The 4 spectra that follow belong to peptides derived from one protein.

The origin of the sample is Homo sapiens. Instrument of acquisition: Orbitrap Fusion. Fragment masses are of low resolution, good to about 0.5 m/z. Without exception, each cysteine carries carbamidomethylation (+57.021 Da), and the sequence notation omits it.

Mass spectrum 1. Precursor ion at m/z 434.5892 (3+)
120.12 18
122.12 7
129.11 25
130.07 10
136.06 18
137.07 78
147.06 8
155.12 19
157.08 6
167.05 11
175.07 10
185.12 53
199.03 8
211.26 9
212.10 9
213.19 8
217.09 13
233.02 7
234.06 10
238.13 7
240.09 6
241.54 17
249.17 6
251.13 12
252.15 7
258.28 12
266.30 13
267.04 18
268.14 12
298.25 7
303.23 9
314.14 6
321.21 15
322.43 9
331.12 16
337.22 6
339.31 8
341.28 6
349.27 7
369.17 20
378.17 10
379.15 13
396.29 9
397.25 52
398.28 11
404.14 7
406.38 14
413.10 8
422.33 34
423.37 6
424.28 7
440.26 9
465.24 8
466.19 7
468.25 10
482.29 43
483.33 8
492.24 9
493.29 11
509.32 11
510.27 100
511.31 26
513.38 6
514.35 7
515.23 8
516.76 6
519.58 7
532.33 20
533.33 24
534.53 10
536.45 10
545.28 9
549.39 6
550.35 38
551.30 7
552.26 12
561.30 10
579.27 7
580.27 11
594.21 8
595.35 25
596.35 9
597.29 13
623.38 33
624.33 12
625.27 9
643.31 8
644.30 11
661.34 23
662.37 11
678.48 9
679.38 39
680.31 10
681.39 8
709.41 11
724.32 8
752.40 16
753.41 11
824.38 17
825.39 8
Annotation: 185.12 is y1, 240.09 is a2, 251.13 is b2-NH3, 303.23 is y2-H2O or b5-H2O^2, 321.21 is y2, 369.17 is a3, 379.15 is b3-H2O, 397.25 is b3, 398.28 is b3 M+1, 422.33 is y3, 423.37 is y3 M+1, 482.29 is b8-H2O^2 or a4, 492.24 is b4-H2O, 493.29 is b4-NH3, 510.27 is b4, 511.31 is b4 M+1, 532.33 is y4-H2O, 533.33 is y4-NH3, 534.53 is y4-NH3 M+1, 550.35 is y4, 551.30 is y4 M+1, 623.38 is b5, 624.33 is b5 M+1, 679.38 is y5, 680.31 is y5 M+1, 752.40 is b6
Rank 1: TR(+10.01)ELIEQTK(+8.01)R(+10.01)
Certainty: near certain
Also possible: none close

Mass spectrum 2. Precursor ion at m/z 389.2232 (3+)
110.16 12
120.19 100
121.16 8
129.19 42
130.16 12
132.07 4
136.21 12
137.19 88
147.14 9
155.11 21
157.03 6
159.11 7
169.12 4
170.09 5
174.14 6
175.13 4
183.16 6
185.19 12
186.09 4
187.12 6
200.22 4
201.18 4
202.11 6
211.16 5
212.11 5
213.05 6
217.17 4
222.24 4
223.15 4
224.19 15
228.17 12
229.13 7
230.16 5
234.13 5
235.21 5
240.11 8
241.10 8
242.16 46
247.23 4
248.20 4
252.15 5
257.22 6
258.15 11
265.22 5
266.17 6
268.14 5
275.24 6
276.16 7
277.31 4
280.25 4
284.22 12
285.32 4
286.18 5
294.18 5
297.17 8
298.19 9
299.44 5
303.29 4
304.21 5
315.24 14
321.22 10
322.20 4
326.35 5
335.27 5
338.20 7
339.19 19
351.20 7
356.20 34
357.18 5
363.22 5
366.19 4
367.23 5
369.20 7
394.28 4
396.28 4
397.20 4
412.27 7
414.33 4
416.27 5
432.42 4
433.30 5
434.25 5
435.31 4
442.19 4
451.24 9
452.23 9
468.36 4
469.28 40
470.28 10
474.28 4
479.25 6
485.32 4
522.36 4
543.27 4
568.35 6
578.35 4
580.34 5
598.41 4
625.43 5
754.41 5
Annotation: 120.19 is Imm-F, 137.19 is y1-H2O, 155.11 is y1, 224.19 is y2-H2O, 242.16 is y2, 284.22 is b2, 339.19 is y3-NH3, 356.20 is y3, 357.18 is y3 M+1, 412.27 is b3, 451.24 is y4-H2O, 469.28 is y4, 470.28 is y4 M+1, 568.35 is y5, 625.43 is y6, 754.41 is y7
Rank 1: FK(+8.01)QEGVLNSK(+8.01)
Certainty: near certain
Also possible: none close

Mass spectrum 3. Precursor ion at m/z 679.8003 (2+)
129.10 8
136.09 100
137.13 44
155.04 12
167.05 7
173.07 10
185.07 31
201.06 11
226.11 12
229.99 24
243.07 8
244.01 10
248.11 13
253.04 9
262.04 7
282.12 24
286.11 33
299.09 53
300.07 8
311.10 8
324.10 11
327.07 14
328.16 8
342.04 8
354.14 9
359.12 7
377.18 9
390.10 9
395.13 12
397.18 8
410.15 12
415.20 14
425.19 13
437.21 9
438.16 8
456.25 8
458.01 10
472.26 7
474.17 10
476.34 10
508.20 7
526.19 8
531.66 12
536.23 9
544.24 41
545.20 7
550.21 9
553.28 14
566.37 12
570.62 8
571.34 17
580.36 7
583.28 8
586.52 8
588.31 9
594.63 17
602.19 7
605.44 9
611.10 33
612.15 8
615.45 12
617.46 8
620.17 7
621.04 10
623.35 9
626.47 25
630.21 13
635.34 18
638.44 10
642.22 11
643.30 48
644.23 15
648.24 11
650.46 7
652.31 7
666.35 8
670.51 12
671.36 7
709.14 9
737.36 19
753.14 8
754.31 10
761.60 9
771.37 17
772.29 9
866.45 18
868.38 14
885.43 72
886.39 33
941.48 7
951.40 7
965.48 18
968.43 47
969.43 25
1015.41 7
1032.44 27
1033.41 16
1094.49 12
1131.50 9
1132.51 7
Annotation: 167.05 is y1-H2O, 185.07 is y1, 286.11 is y2, 299.09 is a2, 327.07 is b2, 397.18 is y3-H2O, 415.20 is y3, 456.25 is b3-H2O, 474.17 is b3, 526.19 is y4-H2O, 544.24 is y4, 545.20 is y4 M+1, 588.31 is b4, 643.30 is y5, 644.23 is y5 M+1, 754.31 is y6-NH3, 771.37 is y6, 772.29 is y6 M+1, 868.38 is y7-NH3, 885.43 is y7, 886.39 is y7 M+1, 1015.41 is y8-NH3, 1032.44 is y8, 1033.41 is y8 M+1
Rank 1: YYM(+15.99)NQVEETR(+10.01)
Certainty: near certain
Also possible: none close

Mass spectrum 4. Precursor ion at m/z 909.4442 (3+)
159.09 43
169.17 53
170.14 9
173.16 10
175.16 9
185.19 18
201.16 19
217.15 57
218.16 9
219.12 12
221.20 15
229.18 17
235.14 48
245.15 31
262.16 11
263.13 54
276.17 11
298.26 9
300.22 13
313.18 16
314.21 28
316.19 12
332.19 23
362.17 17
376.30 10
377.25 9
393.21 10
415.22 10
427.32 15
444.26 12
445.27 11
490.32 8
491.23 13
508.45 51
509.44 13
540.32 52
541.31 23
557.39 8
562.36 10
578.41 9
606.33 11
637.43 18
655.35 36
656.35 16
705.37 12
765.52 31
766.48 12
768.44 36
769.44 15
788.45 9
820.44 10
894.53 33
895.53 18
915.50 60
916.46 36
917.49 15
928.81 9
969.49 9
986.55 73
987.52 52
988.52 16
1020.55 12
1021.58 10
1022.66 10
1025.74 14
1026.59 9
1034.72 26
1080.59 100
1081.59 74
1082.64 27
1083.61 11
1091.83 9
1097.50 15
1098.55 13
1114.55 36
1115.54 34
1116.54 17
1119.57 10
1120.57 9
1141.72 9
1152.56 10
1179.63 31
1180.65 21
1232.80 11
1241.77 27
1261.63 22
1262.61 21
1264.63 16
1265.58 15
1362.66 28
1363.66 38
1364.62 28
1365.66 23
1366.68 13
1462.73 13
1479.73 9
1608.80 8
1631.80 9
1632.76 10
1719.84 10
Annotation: 159.09 is Imm-W, 185.19 is y1, 235.14 is a2, 245.15 is b2-H2O, 263.13 is b2, 298.26 is y2, 362.17 is b3, 490.32 is y4-H2O, 491.23 is b4, 508.45 is y4, 509.44 is y4 M+1, 562.36 is b5, 637.43 is y5, 765.52 is y6, 766.48 is y6 M+1, 894.53 is y7, 895.53 is y7 M+1, 1034.72 is y16^2, 1080.59 is y8, 1081.59 is y8 M+1, 1179.63 is y9, 1180.65 is y9 M+1, 1232.80 is y20^2, 1462.73 is y11-NH3, 1479.73 is y11, 1608.80 is y12
Rank 1: DFVEAPSQMLENWVWEQEPLLR(+10.01)
Certainty: near certain
Also possible: none close

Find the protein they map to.
Thimet oligopeptidase (THOP1, P52888).

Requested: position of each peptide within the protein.
TRELIEQTKR (37-46), YYMNQVEETR (339-348), DFVEAPSQMLENWVWEQEPLLR (499-520), FKQEGVLNSK (627-636).

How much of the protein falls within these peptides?
52 of 689 residues covered (8%).